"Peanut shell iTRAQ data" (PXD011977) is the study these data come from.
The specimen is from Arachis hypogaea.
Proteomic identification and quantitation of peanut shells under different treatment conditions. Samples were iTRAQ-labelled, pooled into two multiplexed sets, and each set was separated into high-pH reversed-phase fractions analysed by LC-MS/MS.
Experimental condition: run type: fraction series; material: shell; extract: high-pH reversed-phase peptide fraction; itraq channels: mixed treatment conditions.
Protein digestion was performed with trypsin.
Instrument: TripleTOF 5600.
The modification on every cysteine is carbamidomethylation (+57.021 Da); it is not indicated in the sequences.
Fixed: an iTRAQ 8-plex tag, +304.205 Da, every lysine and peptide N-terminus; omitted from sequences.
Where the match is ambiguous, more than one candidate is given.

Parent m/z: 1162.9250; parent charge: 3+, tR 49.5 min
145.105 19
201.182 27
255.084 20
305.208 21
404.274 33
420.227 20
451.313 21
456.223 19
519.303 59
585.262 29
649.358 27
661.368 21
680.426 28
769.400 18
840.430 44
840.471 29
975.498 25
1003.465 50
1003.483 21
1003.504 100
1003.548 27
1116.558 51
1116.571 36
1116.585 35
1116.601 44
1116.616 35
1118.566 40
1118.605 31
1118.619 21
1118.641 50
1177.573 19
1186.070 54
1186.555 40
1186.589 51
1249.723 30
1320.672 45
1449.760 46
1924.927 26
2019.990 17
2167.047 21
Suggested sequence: VDSYAYLPPNFEHSIESDSPATIVVFER
Confidence in the match: fairly confident
PTMs: only the fixed ones
Elemental formula: C152[13C]7H236N37[15N]O50
Cleavages seen: 10 of 27
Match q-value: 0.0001
Taxon: Arachis hypogaea
Measured neutral mass: 3485.753 Da
Fragment assignments:
145.105 19 ?
201.182 27 ?
255.084 20 ?
305.208 21 intact tag
404.274 33 b1+
420.227 20 ?
451.313 21 ?
456.223 19 PPNF internal
519.303 59 b2+
585.262 29 PPNFE internal
649.358 27 y5+
661.368 21 ?
680.426 28 ?
769.400 18 b4+
840.430 44 b5+
840.471 29 ?
975.498 25 a6+
1003.465 50 ?
1003.483 21 ?
1003.504 100 b6+
1003.548 27 ?
1116.558 51 ?
1116.571 36 ?
1116.585 35 b7+
1116.601 44 ?
1116.616 35 ?
1118.566 40 b17-H2O++
1118.605 31 ?
1118.619 21 y10+
1118.641 50 ?
1177.573 19 y21-NH3++
1186.070 54 y21++
1186.555 40 ?
1186.589 51 ?
1249.723 30 ?
1320.672 45 y12+
1449.760 46 ?
1924.927 26 b14+
2019.990 17 b15-H2O+
2167.047 21 b16+